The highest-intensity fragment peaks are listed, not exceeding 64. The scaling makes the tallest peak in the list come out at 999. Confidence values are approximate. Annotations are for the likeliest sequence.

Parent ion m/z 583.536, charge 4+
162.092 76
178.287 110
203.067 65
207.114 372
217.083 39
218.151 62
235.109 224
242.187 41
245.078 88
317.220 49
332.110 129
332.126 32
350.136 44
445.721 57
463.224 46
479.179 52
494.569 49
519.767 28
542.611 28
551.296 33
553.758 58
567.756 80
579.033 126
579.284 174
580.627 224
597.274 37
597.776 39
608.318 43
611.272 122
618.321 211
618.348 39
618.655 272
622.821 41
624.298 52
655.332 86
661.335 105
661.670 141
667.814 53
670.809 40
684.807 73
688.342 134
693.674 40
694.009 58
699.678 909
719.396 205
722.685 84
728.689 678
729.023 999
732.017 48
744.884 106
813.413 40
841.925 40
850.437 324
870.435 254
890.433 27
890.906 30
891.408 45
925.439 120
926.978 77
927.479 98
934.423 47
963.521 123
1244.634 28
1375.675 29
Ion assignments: 218.151 y2 +AK | 317.220 y3 +V | 618.348 y6 +TAE | 719.396 y7 +T | 850.437 y8 +M | 963.521 y9 +I | 1244.634 y12 +SGH | 622.821 y12^2 | 1375.675 y13 +M | 688.342 y13^2 | 744.884 y14^2 +L | 813.413 y15^2 +H | 542.611 y15^3 | 841.925 y16^2 +G | 870.435 y17^2 +G | 580.627 y17^3 | 926.978 y18^2 +I | 618.321 y18^3 | 661.335 y19^3 +E | 699.678 y20^3 +D | 728.689 y21^3 +S | 235.109 b2 +FS | 350.136 b3 +D | 479.179 b4 +E | 684.807 b13^2 | 494.569 b14^3 +I | 332.126 b3-H2O | 934.423 b18-H2O^2 | 207.114 a2 | 579.033 p-H2O^4 | 579.284 p-NH3^4 | 203.067 internal-SD | 217.083 internal-DE-CO | 245.078 internal-DE | 332.110 internal-SDE | 618.655 y18^3 iso1 | 661.670 y19^3 iso1 | 729.023 y21^3 iso1 | 927.479 y18^2 iso1
Proposed sequence: FSDEIGGHLMSGHIMTTAEVAK (confidence 99%)
PTMs: none; Molecular formula: C100H159N27O33S2; Bond coverage: 16 of 21; Observed mass: 2330.115 Da; Order not shown by the fragments: S11-H13, T17-E19, A21-K22

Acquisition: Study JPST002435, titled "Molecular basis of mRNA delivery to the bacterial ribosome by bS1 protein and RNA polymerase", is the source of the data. Source organism: Escherichia coli. Recorded for this sample: fraction: peptide SEC fraction 8. Digest: trypsin. These are HCD spectra acquired on Orbitrap Fusion Lumos.